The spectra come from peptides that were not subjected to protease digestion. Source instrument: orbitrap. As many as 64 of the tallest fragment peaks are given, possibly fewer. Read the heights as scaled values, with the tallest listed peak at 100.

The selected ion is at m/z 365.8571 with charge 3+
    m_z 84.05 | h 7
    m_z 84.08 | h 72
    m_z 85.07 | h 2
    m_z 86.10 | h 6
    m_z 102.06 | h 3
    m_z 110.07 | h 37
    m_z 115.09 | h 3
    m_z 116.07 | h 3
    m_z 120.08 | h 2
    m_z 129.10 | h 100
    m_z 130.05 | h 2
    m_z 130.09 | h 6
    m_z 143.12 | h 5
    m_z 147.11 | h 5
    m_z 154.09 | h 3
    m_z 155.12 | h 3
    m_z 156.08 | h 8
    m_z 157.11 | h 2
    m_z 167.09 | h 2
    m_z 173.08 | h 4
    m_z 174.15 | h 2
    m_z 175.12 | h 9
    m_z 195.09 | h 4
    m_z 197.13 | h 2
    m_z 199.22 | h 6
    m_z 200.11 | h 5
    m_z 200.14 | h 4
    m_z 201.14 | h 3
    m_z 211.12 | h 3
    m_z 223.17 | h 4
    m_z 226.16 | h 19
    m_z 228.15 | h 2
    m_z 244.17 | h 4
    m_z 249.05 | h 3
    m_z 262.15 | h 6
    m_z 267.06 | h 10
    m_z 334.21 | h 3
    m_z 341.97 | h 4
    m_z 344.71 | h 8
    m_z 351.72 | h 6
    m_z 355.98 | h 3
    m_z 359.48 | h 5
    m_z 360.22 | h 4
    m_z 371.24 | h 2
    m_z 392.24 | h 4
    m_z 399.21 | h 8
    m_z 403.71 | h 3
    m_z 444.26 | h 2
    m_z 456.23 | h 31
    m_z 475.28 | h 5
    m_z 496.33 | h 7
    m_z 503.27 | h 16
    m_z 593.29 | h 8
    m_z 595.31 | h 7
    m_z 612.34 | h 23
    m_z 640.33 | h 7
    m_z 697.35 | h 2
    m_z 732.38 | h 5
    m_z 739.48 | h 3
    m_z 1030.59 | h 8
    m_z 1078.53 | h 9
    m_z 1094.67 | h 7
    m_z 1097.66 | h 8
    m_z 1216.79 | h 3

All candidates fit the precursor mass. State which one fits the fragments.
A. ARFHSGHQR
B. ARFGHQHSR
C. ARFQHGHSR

Option C: ARFQHGHSR. How many b and y ions match? 2 for A, 6 for B and 10 for C.

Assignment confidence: 0.99
Annotated peaks: 84.05 (immonium Q-NH3), 110.07 (immonium H), 120.08 (immonium F), 157.11 (y1-H2O), 175.12 (y1), 200.11 (y3++), 211.12 (b2-NH3), 228.15 (b2), 262.15 (y2), 399.21 (y3), 456.23 (y4), 475.28 (a4), 503.27 (b4), 593.29 (y5), 612.34 (a5), 640.33 (b5), 697.35 (b6)